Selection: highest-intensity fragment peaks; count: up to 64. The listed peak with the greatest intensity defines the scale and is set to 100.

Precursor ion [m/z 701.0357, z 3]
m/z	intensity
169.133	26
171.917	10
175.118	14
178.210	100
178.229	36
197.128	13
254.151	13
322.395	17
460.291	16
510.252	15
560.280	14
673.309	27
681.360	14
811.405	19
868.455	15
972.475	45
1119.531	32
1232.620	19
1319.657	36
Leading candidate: AVPVGGTTVSLFGK[+114.0429]YGMFR - 0.90
Theoretical neutral mass: 2100.0826 Da
Precursor error: +1.3 ppm
Bond coverage: 7 of 18
Organism: Homo sapiens
Fragment assignments: 169.133 = int(VP-CO) | 175.118 = y1 | 197.128 = int(VP) | 254.151 = int(PVG) | 510.252 = y4 | 560.280 = y8²⁺ | 673.309 = y5 | 972.475 = y7 | 1119.531 = y8 | 1232.620 = y9 | 1319.657 = y10

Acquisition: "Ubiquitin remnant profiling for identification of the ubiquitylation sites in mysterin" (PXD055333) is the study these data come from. Sample organism: Homo sapiens. The sample: strain: HEK293T; material: cells; genotype: mysterin wild type overexpression; extract: K-ε-GG ubiquitin remnant peptide enrichment. The peptides result from digestion with trypsin. The peptide ions were fragmented by HCD; the mass spectrometer was Orbitrap Fusion Lumos.